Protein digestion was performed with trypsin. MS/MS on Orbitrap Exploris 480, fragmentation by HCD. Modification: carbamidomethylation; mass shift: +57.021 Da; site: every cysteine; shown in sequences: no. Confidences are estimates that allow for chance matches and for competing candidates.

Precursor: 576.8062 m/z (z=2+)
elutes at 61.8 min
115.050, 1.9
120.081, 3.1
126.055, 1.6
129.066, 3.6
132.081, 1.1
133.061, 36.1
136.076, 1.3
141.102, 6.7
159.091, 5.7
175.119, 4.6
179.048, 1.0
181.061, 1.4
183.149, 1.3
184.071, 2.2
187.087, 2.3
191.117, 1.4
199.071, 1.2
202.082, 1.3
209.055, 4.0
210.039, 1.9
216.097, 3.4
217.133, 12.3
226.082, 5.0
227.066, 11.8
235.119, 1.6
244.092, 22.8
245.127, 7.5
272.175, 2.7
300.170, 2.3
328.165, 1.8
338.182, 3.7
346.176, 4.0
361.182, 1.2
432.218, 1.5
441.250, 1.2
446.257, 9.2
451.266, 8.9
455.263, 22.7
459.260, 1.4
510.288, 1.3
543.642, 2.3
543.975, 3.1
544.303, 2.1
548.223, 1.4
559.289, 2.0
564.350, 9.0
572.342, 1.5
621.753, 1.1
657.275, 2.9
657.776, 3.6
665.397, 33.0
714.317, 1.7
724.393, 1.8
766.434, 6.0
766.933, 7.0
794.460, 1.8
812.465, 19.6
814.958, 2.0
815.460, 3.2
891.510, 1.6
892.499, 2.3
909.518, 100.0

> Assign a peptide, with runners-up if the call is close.
DQPFTILYR
Chance of being right: 0.99

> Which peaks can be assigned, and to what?
imm. F = 120.081, imm. Y = 136.076, y1 = 175.119, a2 = 216.097, int. PF-CO = 217.133, b2-H2O = 226.082, b2-NH3 = 227.066, b2 = 244.092, int. PF = 245.127, int. PFT-H2O = 328.165, y2 = 338.182, int. PFT = 346.176, y7-H2O^2 = 446.257, y3 = 451.266, y7^2 = 455.263, int. PFTI = 459.260, y8-H2O^2 = 510.288, y4 = 564.350, int. PFTIL = 572.342, y5 = 665.397, y6-H2O = 794.460, y6 = 812.465, y7-H2O = 891.510, y7-NH3 = 892.499, y7 = 909.518

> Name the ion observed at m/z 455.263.
The signal at m/z 455.263 is annotated y7^2: the last 7 residues (PFTILYR), charge 2+.

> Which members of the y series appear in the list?
y1, y2, y3, y4, y5, y6 and y7.